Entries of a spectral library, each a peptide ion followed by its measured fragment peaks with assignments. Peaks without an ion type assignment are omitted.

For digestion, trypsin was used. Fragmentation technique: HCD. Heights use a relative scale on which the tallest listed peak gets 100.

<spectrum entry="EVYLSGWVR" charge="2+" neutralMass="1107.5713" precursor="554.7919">
<mz>158.092 159.092 175.119 201.123 211.108 229.118 249.159 257.160 274.187 277.156 331.140 374.172 392.182 460.267 517.288 604.320 699.396 717.404 863.444 880.468</mz>
<intensity>3 6 14 56 7 22 17 6 4 6 7 7 3 5 26 100 3 41 3 59</intensity>
<assignment>"y1-NH3" "imm(W)" "y1" "a2" "b2-H2O" "b2" "int(YL-CO)" "y2-NH3" "y2" "int(YL)" "int(SGW)" "b3-H2O" "b3" "y3" "y4" "y5" "y6-H2O" "y6" "y7-NH3" "y7"</assignment>
</spectrum>
Assignment confidence: near certain

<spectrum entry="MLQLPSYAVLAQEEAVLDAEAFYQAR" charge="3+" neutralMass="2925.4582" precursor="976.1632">
<mz>175.119 200.103 217.137 242.150 245.131 246.156 258.109 259.092 373.190 374.212 387.151 419.193 458.187 486.276 518.261 537.280 631.346 684.346 755.384 884.427 904.455 955.463 1003.529 1070.490 1116.618 1183.573 1282.646 1353.677 1354.674 1482.729 1611.754</mz>
<intensity>22 9 18 17 12 17 11 10 76 17 15 14 10 26 20 39 19 44 61 37 15 54 27 100 15 86 23 16 17 11 10</intensity>
<assignment>"y1" "int(AQ)" "a2" "int(LQ)" "b2" "y2" "int(QE)" "int(EE)" "b3" "y3" "int(QEE)" "int(PSYA)" "int(AQEE)" "b4" "int(PSYAV)" "y4" "int(PSYAVL)" "y5" "y6" "y7" "b8" "y8" "b9" "y9" "b10" "y10" "y11" "y12" "y12+i" "y13" "y14"</assignment>
</spectrum>
Assignment confidence: near certain

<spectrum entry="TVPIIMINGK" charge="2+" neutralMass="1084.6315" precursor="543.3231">
<mz>147.112 169.133 173.129 183.149 187.108 197.128 199.180 201.123 204.134 211.144 217.136 227.175 245.131 301.151 318.177 324.227 358.217 414.237 431.261 443.265 455.269 562.301 568.355 675.385 788.470 885.520</mz>
<intensity>14 6 78 97 4 4 12 22 13 48 19 6 5 12 28 23 4 4 22 32 21 41 4 100 26 37</intensity>
<assignment>"y1" "int(VP-CO)" "a2" "int(PI-CO)" "y2-NH3" "int(VP)" "int(II-CO)" "b2" "y2" "int(PI)" "int(IM-CO)" "int(II)" "int(IM)" "y3-NH3" "y3" "int(PII)" "int(IIM)" "y4-NH3" "y4" "y8²⁺" "int(PIIM)" "y5" "int(PIIMI)" "y6" "y7" "y8"</assignment>
</spectrum>
Assignment confidence: near certain

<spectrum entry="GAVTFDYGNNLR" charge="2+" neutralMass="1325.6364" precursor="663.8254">
<mz>173.128 175.119 183.113 200.138 201.123 221.128 228.135 231.113 249.123 263.103 288.203 311.171 329.182 364.147 385.218 402.242 458.241 573.310 719.341 736.372 834.370 851.399 998.466 1082.499 1099.515</mz>
<intensity>6 12 16 2 20 27 23 6 8 3 6 11 18 14 5 3 5 39 3 100 5 88 72 7 67</intensity>
<assignment>"int(VT-CO)" "y1" "int(VT-H2O)" "a3" "int(VT)" "int(TF-CO)" "b3" "int(TF-H2O)" "int(TF)" "int(FD)" "y2" "b4-H2O" "b4" "int(TFD)" "y3-NH3" "y3" "b5-H2O" "y5" "y6-NH3" "y6" "y7-NH3" "y7" "y8" "y9-NH3" "y9"</assignment>
</spectrum>
Assignment confidence: near certain